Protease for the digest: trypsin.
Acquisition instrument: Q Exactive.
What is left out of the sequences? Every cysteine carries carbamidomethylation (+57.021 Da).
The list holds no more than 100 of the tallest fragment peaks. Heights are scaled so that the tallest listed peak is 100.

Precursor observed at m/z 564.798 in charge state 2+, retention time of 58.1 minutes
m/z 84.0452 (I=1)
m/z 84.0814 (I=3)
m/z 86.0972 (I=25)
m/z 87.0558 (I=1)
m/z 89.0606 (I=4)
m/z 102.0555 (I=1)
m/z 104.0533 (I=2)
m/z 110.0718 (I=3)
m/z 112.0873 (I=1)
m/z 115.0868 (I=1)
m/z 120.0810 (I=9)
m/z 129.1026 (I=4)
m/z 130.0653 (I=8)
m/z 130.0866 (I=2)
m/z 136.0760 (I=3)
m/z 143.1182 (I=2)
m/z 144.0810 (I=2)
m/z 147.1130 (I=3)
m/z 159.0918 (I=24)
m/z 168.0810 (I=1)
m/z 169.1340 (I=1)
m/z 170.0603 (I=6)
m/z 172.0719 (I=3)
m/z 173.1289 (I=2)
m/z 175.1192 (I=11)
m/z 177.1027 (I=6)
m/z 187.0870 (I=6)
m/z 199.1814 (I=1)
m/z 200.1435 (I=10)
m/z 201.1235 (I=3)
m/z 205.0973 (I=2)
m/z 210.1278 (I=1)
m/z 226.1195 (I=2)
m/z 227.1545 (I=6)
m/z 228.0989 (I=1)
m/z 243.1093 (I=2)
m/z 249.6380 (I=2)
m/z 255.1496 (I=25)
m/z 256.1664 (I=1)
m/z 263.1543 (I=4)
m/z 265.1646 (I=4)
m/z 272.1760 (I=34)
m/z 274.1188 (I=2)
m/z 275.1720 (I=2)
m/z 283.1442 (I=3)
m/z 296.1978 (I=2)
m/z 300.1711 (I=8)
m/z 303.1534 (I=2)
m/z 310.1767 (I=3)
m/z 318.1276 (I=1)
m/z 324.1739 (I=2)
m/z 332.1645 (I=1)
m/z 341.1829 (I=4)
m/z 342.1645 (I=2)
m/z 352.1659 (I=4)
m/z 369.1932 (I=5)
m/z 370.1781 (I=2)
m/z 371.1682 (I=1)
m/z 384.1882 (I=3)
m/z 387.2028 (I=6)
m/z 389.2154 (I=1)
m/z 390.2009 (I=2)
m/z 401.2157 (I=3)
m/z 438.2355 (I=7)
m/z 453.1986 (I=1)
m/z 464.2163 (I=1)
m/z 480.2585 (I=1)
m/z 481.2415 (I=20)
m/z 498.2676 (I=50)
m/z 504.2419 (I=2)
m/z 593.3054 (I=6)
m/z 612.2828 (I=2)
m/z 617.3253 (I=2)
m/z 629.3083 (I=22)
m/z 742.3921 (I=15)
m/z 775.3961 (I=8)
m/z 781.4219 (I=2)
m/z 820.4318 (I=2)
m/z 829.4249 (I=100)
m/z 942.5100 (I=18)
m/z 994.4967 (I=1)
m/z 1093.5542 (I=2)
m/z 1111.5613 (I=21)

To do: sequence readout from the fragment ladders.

Precursor m/z 564.798, charge 2+, neutral mass 1127.581 Da.

Series: y; read from: C-terminus; start: water plus a proton (19.018):
y1 175.1192: +156.1014 = R
y3 401.2157: +226.0965 = a gap, perhaps E + P
y4 498.2676: +97.0519 = P
y5 629.3083: +131.0407 = M
y6 742.3921: +113.0838 = L/I
y7 829.4249: +87.0328 = S
y8 942.5100: +113.0851 = L/I
Taking the last y ion from MH+ leaves 186.08 = W

b series, read from the N-terminus, starting from a proton (1.007):
b2 300.1711: +299.1638 = a gap, perhaps L/I + W
b3 387.2028: +87.0317 = S

Combined: WLSLMP[226.0965]R. These steps give only the mass of each gap. Each L may be isoleucine.

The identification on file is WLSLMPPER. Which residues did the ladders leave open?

PE weighs 226.095, for the gap of 226.0965.
Whole peptide: calculated 1127.580 Da, measured 1127.581.

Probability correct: 99%
Matched peaks: 84.0452 -> E-H2O immonium; 86.0972 -> L/I immonium; 102.0555 -> E immonium; 104.0533 -> M immonium; 112.0873 -> R-NH3 immonium; 159.0918 -> W immonium; 173.1289 -> int(LS-CO); 175.1192 -> y1; 201.1235 -> int(LS); 249.6380 -> y4++; 272.1760 -> a2; 300.1711 -> b2; 332.1645 -> int(SLM); 369.1932 -> b3-H2O; 384.1882 -> y3-NH3; 387.2028 -> b3; 401.2157 -> y3; 480.2585 -> y4-H2O; 481.2415 -> y4-NH3; 498.2676 -> y4; 612.2828 -> y5-NH3; 629.3083 -> y5; 742.3921 -> y6; 829.4249 -> y7; 942.5100 -> y8